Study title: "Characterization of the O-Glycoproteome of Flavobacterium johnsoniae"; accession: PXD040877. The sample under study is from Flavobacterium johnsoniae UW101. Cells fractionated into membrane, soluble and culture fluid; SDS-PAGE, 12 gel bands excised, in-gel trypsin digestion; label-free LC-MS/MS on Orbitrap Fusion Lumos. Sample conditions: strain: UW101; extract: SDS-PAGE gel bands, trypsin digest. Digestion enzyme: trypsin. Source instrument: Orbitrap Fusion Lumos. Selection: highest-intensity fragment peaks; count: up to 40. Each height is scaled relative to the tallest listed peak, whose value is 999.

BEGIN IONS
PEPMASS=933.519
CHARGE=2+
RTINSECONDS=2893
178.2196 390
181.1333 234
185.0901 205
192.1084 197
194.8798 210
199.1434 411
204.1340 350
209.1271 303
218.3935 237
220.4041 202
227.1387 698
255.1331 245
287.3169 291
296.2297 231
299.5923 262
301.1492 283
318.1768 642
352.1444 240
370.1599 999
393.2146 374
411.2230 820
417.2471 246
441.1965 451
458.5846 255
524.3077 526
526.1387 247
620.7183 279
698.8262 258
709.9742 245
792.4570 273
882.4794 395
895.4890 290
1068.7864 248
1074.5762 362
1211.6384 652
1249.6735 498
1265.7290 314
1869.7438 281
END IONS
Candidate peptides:
#1 [+42.0106]-AITTILHGLTGEVTVNGK: 0.35
Precursor neutral mass: 1865.023 Da
Ions assigned: 204.1340: y2, 318.1768: y3, 417.2471: y4, 1074.5762: y11, 1211.6384: y12, 227.1387: b2, 792.4570: b7, 1249.6735: b12, 301.1492: y3-17, 209.1271: b2-18, 411.2230: b4-18, 524.3077: b5-18, 199.1434: a2